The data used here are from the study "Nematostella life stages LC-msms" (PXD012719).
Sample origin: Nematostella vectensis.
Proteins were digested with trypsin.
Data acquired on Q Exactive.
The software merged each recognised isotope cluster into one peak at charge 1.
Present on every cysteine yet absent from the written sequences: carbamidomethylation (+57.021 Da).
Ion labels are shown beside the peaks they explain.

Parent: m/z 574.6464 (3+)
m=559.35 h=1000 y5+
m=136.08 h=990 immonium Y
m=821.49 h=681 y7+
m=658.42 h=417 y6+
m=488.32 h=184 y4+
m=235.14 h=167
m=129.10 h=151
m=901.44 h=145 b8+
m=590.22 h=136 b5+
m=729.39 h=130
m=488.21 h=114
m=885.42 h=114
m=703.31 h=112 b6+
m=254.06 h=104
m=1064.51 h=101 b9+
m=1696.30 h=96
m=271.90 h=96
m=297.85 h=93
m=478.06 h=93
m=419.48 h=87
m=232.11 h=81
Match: TNDQMLVVYVASLIR [probable, 90%]
Chemical formula: C76H128N20O23S
Precursor mass error: -0.5 ppm
Backbone bonds with an ion: 6 of 14
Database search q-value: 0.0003
Source protein: 26S proteasome non-ATPase regulatory subunit 7 (NEMVEDRAFT_v1g161920, A7RRK5)
Location: 255-269
Taxon: Nematostella vectensis
Stretches of unproven order: T1-M5, S12-R15